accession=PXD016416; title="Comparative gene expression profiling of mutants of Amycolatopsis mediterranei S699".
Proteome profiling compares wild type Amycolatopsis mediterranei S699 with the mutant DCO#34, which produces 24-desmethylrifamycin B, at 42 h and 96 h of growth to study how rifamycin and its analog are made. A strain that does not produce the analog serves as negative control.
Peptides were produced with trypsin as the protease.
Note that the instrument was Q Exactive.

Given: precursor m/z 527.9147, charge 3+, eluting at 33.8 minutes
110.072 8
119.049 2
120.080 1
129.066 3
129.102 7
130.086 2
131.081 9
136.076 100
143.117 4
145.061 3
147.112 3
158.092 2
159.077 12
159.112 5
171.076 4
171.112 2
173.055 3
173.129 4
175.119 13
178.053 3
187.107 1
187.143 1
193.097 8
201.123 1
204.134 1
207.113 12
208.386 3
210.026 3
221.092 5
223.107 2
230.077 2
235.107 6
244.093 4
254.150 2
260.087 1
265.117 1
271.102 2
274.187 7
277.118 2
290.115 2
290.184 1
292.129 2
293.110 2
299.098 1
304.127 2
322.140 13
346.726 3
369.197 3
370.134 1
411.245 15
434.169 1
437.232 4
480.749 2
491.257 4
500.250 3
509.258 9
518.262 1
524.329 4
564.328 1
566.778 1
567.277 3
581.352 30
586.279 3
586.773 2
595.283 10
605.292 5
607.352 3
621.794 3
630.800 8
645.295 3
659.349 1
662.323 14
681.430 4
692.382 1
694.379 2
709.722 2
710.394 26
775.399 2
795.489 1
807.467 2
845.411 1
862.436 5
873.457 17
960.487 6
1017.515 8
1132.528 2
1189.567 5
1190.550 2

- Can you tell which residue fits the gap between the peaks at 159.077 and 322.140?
  Observed difference: 163.063. Matching residue: tyrosine (Y). Residue mass: 163.063.

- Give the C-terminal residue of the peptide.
  Arginine, i.e. R.

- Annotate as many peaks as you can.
  y1+ +R at 175.119 | y2+ +V at 274.187 | y3+ +H at 411.245 | y4+ +L at 524.329 | y5+ +G at 581.352 | y6+ +E at 710.394 | y7+ +Y at 873.457 | y7++ at 437.232 | y8+ +S at 960.487 | y8++ at 480.749 | y9+ +G at 1017.515 | y9++ at 509.258 | y10+ +D at 1132.528 | y10++ at 566.778 | y11+ +G at 1189.567 | y11++ at 595.283 | y12++ +A at 630.800 | b2+ +TG at 159.077 | b3+ +Y at 322.140 | y1-NH3+ at 158.092 | y5-NH3+ at 564.328 | y6-H2O+ at 692.382 | y9-H2O++ at 500.250 | y11-H2O++ at 586.279 | y11-NH3++ at 586.773 | y12-H2O++ at 621.794 | b3-H2O+ at 304.127 | a2+ at 131.081 | int. AG at 129.066 | int. GL-CO at 143.117 | int. GS at 145.061 | int. GL at 171.112 | int. GD at 173.055 | int. GY-CO at 193.097 | int. YA-CO at 207.113 | int. GY at 221.092 | int. GDG at 230.077 | int. YA at 235.107 | int. AGD at 244.093 | int. DGS at 260.087 | int. GYA at 292.129 | imm(H) at 110.072 | imm(Y) at 136.076

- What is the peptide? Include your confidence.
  {"TGYAGDGSYEGLHVR": 0.99}

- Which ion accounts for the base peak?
  m/z 136.076 is due to imm(Y), that is, the immonium ion of tyrosine.